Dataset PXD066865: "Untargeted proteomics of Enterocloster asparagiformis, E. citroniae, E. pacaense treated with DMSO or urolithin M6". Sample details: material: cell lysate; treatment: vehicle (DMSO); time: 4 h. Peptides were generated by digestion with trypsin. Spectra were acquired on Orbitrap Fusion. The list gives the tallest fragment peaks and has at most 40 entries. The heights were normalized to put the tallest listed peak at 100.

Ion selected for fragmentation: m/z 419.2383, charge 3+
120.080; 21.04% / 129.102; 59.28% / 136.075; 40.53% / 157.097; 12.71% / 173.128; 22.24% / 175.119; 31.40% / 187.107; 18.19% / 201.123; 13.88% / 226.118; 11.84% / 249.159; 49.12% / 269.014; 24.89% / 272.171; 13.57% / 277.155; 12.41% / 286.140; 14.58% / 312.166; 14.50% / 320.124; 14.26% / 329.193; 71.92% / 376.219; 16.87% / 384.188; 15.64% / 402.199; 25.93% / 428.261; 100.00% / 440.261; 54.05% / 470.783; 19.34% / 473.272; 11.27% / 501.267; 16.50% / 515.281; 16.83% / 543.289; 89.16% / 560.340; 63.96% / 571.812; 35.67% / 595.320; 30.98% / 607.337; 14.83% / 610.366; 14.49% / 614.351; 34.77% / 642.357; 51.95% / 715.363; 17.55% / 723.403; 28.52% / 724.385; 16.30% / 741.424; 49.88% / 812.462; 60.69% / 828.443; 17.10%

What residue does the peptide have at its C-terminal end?
R, that is, arginine.

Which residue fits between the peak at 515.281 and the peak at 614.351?
Peak-to-peak difference 99.070; matches valine (V), residue mass 99.068.

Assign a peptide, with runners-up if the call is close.
ISDKAVVDVGPR
Confidence: 99%

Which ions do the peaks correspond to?
129.102 [internal-VG-CO], 157.097 [internal-VG], 173.128 [a2], 175.119 [y1], 201.123 [b2], 272.171 [y2], 312.166 [y3-NH3], 329.193 [y3], 402.199 [internal-SDKA], 428.261 [y4], 470.783 [y9++], 515.281 [b5], 543.289 [y5], 571.812 [y11++], 614.351 [b6], 642.357 [y6], 741.424 [y7], 812.462 [y8], 828.443 [b8]

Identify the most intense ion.
Assignment for m/z 428.261: y4, i.e. the last 4 residues (VGPR), charge 1+.

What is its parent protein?
Hydantoinase/oxoprolinase family protein (GPL26_09710, A0AA41FEF2, Enterocloster citroniae), residues 330 to 341; number of other genes with the same peptide: 1.